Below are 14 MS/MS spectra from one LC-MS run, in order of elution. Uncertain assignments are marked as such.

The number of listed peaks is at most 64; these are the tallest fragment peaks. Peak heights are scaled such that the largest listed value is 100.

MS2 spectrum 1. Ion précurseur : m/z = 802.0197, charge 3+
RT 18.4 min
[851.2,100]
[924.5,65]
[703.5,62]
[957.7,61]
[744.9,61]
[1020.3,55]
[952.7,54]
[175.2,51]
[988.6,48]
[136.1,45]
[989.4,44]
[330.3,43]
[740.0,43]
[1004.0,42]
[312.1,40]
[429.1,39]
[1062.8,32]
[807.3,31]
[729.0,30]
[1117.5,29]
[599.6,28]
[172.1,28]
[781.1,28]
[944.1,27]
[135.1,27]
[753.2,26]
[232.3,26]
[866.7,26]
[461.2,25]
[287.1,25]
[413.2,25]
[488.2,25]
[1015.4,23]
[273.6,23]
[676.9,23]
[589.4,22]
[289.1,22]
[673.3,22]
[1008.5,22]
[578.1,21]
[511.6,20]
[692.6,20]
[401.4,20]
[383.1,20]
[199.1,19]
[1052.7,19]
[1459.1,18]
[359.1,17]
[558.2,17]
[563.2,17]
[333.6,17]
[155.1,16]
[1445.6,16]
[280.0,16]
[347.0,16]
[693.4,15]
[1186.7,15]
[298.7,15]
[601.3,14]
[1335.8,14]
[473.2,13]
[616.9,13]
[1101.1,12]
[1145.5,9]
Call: no confident match
Precursor neutral mass: 2403.037 Da

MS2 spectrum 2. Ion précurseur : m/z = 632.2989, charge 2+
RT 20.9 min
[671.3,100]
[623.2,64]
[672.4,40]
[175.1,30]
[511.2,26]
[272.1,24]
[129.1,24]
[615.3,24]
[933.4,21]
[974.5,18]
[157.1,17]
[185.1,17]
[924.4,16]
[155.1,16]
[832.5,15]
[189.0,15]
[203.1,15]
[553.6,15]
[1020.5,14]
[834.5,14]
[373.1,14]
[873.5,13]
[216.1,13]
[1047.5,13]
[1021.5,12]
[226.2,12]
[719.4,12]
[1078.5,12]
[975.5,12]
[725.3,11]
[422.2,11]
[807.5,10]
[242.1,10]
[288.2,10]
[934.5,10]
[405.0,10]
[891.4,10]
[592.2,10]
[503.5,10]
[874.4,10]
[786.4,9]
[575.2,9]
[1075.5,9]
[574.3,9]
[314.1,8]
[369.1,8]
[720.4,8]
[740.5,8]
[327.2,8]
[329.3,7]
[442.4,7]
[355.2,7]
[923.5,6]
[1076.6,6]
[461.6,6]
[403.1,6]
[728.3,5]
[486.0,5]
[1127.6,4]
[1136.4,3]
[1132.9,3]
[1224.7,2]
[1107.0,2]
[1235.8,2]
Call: STTTSDPPNICK 90%
Source protein: Protein PRRC2C (PRRC2C, Q9Y520)
Residues: 2330-2341
Precursor neutral mass: 1262.583 Da
Interpreted peaks:
- y1-H2O, 129.1
- b2, 189.0
- b3-H2O, 272.1
- b4-H2O, 373.1
- y5, 574.3
- b6-H2O, 575.2
- precursor-H2O^2+, 623.2
- y6, 671.3
- y6 iso1, 672.4
- y7, 786.4
- y8, 873.5
- y8 iso1, 874.4
- y9, 974.5
- y9 iso1, 975.5
- y10, 1075.5
- y10 iso1, 1076.6

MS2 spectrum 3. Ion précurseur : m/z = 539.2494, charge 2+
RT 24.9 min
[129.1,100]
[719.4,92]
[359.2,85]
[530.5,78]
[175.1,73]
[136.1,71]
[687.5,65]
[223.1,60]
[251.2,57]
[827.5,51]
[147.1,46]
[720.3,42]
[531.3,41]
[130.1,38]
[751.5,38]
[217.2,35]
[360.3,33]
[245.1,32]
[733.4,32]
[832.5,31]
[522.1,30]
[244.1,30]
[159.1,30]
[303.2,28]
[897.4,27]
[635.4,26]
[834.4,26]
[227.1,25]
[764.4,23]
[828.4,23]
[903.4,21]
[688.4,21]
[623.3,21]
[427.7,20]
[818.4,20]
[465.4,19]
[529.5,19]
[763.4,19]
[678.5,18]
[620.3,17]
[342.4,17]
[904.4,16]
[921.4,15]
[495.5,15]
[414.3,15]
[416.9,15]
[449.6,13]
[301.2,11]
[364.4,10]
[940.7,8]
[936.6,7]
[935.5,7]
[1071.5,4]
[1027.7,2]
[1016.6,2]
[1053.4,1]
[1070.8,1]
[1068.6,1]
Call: no reliable match
Precursor neutral mass: 1076.484 Da

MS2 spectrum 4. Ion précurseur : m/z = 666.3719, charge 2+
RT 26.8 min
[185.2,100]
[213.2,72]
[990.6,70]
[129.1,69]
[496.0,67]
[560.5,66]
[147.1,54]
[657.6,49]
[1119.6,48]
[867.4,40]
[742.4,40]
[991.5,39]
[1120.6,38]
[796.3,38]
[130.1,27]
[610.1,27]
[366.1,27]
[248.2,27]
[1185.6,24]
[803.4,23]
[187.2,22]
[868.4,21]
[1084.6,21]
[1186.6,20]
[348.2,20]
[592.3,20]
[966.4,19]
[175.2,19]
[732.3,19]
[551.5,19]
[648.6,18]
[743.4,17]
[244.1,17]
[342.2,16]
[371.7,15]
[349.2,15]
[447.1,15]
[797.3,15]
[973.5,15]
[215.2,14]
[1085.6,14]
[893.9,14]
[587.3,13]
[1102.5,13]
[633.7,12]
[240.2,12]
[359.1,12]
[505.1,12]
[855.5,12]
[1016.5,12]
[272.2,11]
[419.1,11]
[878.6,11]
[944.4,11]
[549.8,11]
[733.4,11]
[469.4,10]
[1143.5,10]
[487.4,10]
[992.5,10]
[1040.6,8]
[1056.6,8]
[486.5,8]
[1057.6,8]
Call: LVEPLRATCTTK 90%
Source protein: Cullin-associated NEDD8-dissociated protein 1 (CAND1, Q86VP6)
Residues: 1145-1156
Precursor neutral mass: 1330.729 Da
Interpreted peaks:
- y1-H2O, 129.1
- y1, 147.1
- a2, 185.2
- b2, 213.2
- y2, 248.2
- b3, 342.2
- y3, 349.2
- y9^2+, 496.0
- y10^2+, 560.5
- y11^2+, 610.1
- precursor-H2O^2+, 657.6
- b9-NH3, 966.4
- y9-NH3, 973.5
- y9, 990.6
- y9 iso1, 991.5
- a10, 1056.6
- b10, 1084.6
- b10 iso1, 1085.6
- y10, 1119.6
- y10 iso1, 1120.6
- b11, 1185.6
- b11 iso1, 1186.6

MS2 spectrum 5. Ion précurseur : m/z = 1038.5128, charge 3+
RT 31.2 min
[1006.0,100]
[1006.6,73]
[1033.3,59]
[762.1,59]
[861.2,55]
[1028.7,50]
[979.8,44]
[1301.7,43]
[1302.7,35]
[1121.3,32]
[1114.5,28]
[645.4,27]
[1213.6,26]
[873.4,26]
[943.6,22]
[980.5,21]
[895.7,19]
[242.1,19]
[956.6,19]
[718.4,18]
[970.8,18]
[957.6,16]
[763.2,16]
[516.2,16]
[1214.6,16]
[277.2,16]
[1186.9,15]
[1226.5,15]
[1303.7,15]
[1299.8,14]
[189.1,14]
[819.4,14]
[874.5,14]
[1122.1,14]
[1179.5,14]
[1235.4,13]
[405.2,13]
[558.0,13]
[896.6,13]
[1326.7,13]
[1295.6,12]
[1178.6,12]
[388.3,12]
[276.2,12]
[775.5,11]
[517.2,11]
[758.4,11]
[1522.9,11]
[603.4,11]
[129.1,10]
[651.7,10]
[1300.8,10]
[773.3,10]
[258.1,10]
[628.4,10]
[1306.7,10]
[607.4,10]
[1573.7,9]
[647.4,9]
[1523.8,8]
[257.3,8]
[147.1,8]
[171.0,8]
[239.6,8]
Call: not identified
Precursor neutral mass: 3112.517 Da

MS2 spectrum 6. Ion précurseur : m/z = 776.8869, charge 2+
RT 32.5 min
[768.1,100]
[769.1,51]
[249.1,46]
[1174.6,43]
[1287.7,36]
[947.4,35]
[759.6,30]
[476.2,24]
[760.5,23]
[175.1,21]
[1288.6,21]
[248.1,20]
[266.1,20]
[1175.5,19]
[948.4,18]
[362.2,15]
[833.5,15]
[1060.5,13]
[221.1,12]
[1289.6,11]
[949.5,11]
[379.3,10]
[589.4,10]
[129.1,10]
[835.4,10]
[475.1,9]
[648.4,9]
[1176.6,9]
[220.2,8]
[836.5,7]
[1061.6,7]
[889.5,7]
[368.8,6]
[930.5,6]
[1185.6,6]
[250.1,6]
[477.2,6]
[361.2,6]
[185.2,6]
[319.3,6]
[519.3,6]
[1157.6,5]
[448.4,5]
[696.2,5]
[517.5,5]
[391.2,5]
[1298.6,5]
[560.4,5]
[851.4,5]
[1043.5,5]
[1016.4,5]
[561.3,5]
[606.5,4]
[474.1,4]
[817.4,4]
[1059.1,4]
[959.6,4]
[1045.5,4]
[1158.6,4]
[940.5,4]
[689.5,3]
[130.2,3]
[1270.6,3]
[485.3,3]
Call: QHLNLNNAEQLCR 90%
Source protein: Phosphatidylserine lipase ABHD16A (ABHD16A, O95870)
Residues: 405-417
Precursor neutral mass: 1551.759 Da
Interpreted peaks:
- y1, 175.1
- b2-H2O, 248.1
- b2-NH3, 249.1
- b2, 266.1
- b3-H2O, 361.2
- b3-NH3, 362.2
- b3, 379.3
- y3, 391.2
- y8^2+, 474.1
- b4-H2O, 475.1
- b4-NH3, 476.2
- b4-NH3 iso1, 477.2
- y4, 519.3
- b5-NH3, 589.4
- b5, 606.5
- y5, 648.4
- precursor-H2O^2+, 768.1
- b7-NH3, 817.4
- y7, 833.5
- y8-NH3, 930.5
- y8, 947.4
- y8 iso1, 948.4
- b9-H2O, 1016.4
- y9-NH3, 1043.5
- y9, 1060.5
- y9 iso1, 1061.6
- y10-NH3, 1157.6
- y10-NH3 iso1, 1158.6
- y10, 1174.6
- y10 iso1, 1175.5
- y11-NH3, 1270.6
- y11, 1287.7
- y11 iso1, 1288.6

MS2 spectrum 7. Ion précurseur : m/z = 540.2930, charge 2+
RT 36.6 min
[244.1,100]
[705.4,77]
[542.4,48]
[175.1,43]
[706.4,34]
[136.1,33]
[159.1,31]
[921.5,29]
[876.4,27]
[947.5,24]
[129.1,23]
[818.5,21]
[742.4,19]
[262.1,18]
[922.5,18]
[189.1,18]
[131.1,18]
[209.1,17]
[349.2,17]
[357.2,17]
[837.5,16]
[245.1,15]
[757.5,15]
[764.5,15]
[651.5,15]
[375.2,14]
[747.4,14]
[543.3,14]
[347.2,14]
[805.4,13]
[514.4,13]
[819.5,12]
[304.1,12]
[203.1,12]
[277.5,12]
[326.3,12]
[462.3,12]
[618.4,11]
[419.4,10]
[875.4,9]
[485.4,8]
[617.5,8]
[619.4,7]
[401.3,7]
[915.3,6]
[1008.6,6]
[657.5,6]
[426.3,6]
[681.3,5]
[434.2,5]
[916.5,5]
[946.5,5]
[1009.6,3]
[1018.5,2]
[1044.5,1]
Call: SLSSRSSLSR 25% or MGSKRGISSR at M+1 5%
More than one peptide fits the precursor and some of the fragments.
Precursor neutral mass: 1078.571 Da
Interpreted peaks (top candidate):
- y1, 175.1
- y2-H2O, 244.1
- y2, 262.1
- a4, 347.2
- b4-H2O or y3-H2O, 357.2
- b4 or y3, 375.2
- y4, 462.3
- b6, 618.4
- y6, 705.4
- y6 iso1, 706.4
- b8, 818.5
- b8 iso1, 819.5

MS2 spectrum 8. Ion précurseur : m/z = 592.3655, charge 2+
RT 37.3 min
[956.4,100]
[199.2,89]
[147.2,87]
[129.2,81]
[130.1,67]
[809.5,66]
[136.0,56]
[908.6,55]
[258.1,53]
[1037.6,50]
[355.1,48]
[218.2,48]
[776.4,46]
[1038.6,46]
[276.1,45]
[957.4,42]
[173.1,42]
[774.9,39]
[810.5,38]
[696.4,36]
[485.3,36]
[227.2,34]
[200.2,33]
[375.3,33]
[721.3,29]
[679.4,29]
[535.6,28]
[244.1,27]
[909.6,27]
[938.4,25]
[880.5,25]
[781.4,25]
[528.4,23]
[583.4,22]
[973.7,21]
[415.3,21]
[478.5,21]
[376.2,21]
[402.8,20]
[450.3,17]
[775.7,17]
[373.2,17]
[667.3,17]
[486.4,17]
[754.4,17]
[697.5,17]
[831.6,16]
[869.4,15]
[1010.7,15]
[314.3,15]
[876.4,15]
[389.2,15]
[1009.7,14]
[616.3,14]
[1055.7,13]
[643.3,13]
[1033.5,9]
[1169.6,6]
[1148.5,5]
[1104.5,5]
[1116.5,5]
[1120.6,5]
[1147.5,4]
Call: ICRPLLIVEK 90%
Source protein: DNA-directed RNA polymerase II subunit RPB2 (POLR2B, P30876)
Residues: 621-630
Precursor neutral mass: 1182.716 Da
Interpreted peaks:
- y1-H2O, 129.2
- y1, 147.2
- b2-H2O, 199.2
- y2, 276.1
- b3, 373.2
- y3, 375.3
- b6-NH3, 679.4
- b6, 696.4
- b7, 809.5
- b7 iso1, 810.5
- b8, 908.6
- b8 iso1, 909.6
- a9, 1009.7
- b9, 1037.6

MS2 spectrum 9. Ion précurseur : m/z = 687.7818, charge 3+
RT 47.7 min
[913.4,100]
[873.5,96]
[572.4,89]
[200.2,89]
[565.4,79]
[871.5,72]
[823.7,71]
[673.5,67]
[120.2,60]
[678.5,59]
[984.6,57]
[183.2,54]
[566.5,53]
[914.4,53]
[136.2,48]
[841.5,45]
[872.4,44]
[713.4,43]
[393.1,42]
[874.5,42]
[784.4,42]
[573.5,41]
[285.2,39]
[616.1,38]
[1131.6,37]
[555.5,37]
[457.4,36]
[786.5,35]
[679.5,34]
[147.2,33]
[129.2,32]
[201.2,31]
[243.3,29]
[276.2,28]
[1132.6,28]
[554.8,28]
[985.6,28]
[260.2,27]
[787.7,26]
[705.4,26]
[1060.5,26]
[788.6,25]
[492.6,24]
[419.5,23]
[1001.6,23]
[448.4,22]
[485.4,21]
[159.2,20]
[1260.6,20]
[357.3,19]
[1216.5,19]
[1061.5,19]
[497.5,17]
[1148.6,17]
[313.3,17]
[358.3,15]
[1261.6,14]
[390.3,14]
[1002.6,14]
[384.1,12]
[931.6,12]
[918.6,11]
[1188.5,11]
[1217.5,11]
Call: unassigned
Precursor neutral mass: 2060.324 Da

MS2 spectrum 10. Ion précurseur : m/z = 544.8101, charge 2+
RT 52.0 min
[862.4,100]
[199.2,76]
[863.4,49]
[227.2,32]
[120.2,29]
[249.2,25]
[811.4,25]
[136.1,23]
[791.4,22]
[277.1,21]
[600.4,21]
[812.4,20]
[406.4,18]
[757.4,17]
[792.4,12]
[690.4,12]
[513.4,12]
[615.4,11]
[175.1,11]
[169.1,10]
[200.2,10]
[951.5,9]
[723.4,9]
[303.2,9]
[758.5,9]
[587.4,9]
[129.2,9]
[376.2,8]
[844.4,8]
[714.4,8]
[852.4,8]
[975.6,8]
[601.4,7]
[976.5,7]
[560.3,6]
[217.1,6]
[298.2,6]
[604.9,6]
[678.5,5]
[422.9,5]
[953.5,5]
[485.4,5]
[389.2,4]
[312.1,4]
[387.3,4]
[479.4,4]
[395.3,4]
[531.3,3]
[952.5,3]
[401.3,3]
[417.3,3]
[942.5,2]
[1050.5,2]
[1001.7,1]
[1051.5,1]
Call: IIATCGELLR 90%
Source protein: Conserved oligomeric Golgi complex subunit 7 (COG7, P83436)
Residues: 471-480
Precursor neutral mass: 1087.606 Da
Interpreted peaks:
- y1, 175.1
- a2, 199.2
- b2, 227.2
- b3, 298.2
- y7-H2O^2+, 387.3
- y3, 401.3
- y9-H2O^2+, 479.4
- y4-NH3, 513.4
- a6, 531.3
- y5, 587.4
- y6, 690.4
- y7, 791.4
- y7 iso1, 792.4
- y8-H2O, 844.4
- y8, 862.4
- y8 iso1, 863.4
- y9, 975.6

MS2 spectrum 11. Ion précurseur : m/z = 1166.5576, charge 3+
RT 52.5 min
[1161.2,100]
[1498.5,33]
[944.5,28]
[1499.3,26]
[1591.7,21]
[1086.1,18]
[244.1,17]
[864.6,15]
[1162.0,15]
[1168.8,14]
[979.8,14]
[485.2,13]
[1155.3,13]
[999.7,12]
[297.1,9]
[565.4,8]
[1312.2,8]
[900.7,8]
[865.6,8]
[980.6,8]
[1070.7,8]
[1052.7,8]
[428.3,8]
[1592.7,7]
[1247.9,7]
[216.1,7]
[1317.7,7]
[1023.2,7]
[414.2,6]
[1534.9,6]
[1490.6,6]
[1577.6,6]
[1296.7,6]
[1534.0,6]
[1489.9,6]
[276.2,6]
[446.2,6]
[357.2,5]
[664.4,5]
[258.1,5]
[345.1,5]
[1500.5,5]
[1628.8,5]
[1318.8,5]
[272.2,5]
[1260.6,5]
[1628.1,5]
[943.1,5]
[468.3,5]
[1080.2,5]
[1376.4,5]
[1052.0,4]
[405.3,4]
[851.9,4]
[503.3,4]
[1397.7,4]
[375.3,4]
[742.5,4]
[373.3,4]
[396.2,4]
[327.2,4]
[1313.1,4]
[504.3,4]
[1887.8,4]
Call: NETSAPFKERPTPSLNNNCTTSEDSLVLYNR 90%
Source protein: Bifunctional glutamate/proline--tRNA ligase (EPRS1, P07814)
Residues: 726-756
Precursor neutral mass: 3496.651 Da
Interpreted peaks:
- a2, 216.1
- b2, 244.1
- y2-NH3, 272.2
- b3-H2O, 327.2
- b3, 345.1
- b4-H2O, 414.2
- b5-H2O, 485.2
- b5, 503.3
- y4, 565.4
- y5, 664.4
- y7, 864.6
- y7 iso1, 865.6
- y8, 979.8
- y8 iso1, 980.6
- b18^2+, 999.7
- y22^2+, 1247.9
- y11, 1296.7
- y23^2+, 1312.2
- b24^2+, 1317.7
- y24^2+, 1376.4
- y12, 1397.7
- y26^2+, 1498.5
- y27^2+, 1534.0
- y28^2+, 1577.6
- y29^2+, 1628.1

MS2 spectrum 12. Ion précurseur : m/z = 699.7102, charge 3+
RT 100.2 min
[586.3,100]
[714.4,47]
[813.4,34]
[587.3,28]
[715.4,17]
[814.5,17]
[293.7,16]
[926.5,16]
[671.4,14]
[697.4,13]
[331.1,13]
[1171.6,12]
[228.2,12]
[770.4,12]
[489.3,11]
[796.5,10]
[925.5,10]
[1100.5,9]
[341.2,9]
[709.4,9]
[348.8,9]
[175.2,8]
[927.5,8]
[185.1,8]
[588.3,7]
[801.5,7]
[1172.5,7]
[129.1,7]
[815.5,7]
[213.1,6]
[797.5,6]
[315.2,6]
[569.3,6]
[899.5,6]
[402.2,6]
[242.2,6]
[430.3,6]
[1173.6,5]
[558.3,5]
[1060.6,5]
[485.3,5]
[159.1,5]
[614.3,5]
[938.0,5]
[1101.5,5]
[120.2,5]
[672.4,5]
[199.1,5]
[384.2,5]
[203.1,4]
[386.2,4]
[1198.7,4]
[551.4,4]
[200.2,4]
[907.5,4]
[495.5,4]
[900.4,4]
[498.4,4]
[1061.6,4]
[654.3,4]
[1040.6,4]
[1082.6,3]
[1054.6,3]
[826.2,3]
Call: unidentified
Precursor neutral mass: 2096.109 Da

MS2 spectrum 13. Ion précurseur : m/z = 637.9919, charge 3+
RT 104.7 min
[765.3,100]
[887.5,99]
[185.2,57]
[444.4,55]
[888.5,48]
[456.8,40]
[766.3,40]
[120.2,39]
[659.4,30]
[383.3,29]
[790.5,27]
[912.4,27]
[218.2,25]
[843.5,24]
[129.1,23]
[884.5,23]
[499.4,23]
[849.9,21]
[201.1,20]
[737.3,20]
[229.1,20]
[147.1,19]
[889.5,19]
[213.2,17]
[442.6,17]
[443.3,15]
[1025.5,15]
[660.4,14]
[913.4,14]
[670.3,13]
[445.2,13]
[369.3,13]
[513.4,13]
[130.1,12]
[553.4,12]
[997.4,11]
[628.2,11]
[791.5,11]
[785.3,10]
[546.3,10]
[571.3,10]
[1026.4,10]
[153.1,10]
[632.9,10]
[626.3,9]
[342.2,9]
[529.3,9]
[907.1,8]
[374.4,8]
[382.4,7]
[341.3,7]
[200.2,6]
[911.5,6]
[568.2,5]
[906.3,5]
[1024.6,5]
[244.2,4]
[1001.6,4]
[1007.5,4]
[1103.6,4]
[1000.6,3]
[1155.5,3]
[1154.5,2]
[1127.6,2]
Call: not identified
Precursor neutral mass: 1910.954 Da

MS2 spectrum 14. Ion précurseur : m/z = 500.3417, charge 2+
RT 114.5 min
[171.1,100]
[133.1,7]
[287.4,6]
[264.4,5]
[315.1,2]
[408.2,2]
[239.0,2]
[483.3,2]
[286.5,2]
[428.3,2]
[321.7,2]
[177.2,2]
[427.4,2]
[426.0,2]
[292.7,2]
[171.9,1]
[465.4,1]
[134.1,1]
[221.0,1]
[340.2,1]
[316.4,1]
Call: unidentified
Precursor neutral mass: 998.669 Da

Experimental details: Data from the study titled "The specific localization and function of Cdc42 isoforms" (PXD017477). The biological source of the sample is Homo sapiens. The study asks whether the two splice isoforms of CDC42, the ubiquitous (CDC42u) and the brain isoform (CDC42b), bind different partners. GFP-tagged constitutively active forms of each isoform, and a GFP-only control, were expressed in HEK cells and pulled down with GFP-Trap beads. Co-precipitated proteins were identified by LC-MS/MS with 4 replicates per condition. Experimental condition: strain: HEK; material: cell lysate; extract: GFP-Trap immunoprecipitation, on-bead trypsin/LysC digest; time: 2 days after transfection. Digestion protease: trypsin. The mass spectrometer used was Orbitrap Fusion, with HCD as the fragmentation method. MS2 resolution: low (0.5 m/z tolerance).